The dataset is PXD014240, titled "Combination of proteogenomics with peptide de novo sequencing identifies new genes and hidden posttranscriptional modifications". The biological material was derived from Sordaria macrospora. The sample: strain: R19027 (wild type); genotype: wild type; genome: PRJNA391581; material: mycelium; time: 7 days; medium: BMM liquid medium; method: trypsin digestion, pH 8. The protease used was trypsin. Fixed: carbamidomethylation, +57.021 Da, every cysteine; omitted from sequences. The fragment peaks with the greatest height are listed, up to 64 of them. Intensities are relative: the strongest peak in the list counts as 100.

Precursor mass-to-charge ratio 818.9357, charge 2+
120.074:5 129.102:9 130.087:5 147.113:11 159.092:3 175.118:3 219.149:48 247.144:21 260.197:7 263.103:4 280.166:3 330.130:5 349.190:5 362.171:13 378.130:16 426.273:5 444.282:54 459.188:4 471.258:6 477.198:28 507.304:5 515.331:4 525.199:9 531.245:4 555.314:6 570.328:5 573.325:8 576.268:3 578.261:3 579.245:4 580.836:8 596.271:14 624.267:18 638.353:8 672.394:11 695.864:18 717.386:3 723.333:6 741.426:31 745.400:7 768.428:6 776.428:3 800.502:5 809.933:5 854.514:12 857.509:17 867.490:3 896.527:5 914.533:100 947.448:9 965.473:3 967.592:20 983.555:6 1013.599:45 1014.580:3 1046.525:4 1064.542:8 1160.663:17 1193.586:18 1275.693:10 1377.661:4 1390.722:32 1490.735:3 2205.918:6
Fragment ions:
- 914.53: y9
- 444.28: y4
- 219.15: a2
- 1013.60: y10
- 1390.72: y13
- 477.20: b4
- 247.14: b2
- 695.86: y13(2+)
- 1193.59: b11
- 624.27: b5
- 857.51: y8
- 1160.66: y11
- 378.13: int(DDF)
- 596.27: a5
- 362.17: b3
- 672.39: y6
- 147.11: y1
- 1275.69: y12
- 129.10: y1-18
- 580.84: y11(2+)
- 573.33: y5
- 638.35: y12(2+)
- 1064.54: b10
- 260.20: y2
- 745.40: y14(2+)
- 723.33: b6
- 555.31: y5-18
- 130.09: y1-17
- 330.13: int(VDD)
- 896.53: y9-18
- 809.93: p-18(2+)
- 426.27: y4-18
- 507.30: y10(2+)
- 263.10: int(DF)
- 1046.53: b10-18
- 1377.66: b13
- 459.19: b4-18
- 965.47: b9
Best match: FVDDFVGGKVEPSIK
Reliability: very high, 99%
PTMs: none; Elemental formula: C76H117N17O23; Matched intensity: 78%; Backbone bonds with an ion: 12 of 14; Source protein: Protein disulfide-isomerase (SMACR_00384, A0A8S8ZR77); Position in protein: 331-345; Organism: Sordaria macrospora; Measured neutral mass: 1635.857 Da; Residues whose order the peaks leave open: G8-K9, P12-S13